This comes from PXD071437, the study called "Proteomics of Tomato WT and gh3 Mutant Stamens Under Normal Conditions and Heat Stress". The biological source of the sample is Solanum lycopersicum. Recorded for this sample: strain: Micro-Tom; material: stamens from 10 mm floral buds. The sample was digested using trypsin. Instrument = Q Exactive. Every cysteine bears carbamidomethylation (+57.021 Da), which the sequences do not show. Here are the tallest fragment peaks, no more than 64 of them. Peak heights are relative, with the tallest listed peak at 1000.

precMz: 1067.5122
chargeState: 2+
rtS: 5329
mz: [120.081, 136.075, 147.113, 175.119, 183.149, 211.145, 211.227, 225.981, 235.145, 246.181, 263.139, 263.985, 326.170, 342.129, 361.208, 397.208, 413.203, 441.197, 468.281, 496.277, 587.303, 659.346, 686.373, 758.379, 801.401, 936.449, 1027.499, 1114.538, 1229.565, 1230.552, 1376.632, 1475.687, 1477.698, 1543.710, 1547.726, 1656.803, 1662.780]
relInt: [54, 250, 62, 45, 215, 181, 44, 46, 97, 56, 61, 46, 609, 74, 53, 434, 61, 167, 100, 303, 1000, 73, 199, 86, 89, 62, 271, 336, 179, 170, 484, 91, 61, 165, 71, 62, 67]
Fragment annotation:
120.081: imm. F
136.075: imm. Y
147.113: y1
183.149: internal-PL-CO
211.145: internal-PL
235.145: a2
246.181: y2
263.139: b2
326.170: internal-PLD
342.129: internal-PED
361.208: y3
397.208: internal-PLDA
441.197: internal-PEDV
496.277: internal-PLDAV
587.303: y5
659.346: b6
686.373: y6
801.401: y7
936.449: y17++
1027.499: y9
1114.538: y10
1229.565: y11
1376.632: y12
1475.687: y13
1547.726: b14
Peptide call: VYPLDAVFDSPEDVPEDVK (99%)
Modified residues: none | Calculated monoisotopic mass: 2133.0154 Da | Precursor mass error: -2.6 ppm | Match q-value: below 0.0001 | From protein: Enoyl-[acyl-carrier-protein] reductase [NADH], chloroplastic (LOC101252237, A0A3Q7IJL4) | Position in protein: 159-177